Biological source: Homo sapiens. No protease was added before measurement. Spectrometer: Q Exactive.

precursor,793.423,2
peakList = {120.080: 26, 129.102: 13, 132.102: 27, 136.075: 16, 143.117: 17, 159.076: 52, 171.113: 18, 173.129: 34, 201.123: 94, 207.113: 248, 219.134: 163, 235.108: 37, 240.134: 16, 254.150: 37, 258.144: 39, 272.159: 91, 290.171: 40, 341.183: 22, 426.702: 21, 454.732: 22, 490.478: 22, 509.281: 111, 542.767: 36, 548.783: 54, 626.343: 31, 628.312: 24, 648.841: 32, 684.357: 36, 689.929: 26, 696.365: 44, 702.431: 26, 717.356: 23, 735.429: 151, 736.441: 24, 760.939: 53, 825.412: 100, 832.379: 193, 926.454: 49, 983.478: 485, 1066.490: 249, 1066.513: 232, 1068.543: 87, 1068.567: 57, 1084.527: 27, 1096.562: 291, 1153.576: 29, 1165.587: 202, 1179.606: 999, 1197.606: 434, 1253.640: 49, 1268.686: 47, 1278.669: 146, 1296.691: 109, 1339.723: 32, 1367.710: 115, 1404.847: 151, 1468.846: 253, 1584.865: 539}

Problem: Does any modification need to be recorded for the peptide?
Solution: None to report.

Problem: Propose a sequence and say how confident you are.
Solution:
- IPRDVDETGITVASL | 99%

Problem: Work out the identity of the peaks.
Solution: y1 (132.102), int(GI-CO) (143.117), int(TG) (159.076), int(GI) (171.113), y2-H2O (201.123), y2 (219.134), int(VAS-H2O) (240.134), int(VAS) (258.144), y3-H2O (272.159), y3 (290.171), b10²⁺ (548.783), b12²⁺ (648.841), b13²⁺ (684.357), b6 (696.365), b7 (825.412), b8 (926.454), b9 (983.478), a10 (1068.567), b10 (1096.562), b11-H2O (1179.606), b11 (1197.606), b12-H2O (1278.669), a13 (1339.723), b13 (1367.710)

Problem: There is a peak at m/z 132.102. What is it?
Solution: m/z 132.102 is assigned as y1, that is, the last residue (L), charge 1+.

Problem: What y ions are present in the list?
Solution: y1, y2 and y3.

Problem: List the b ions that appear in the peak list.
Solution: b6, b7, b8, b9, b10, b11, b12 and b13.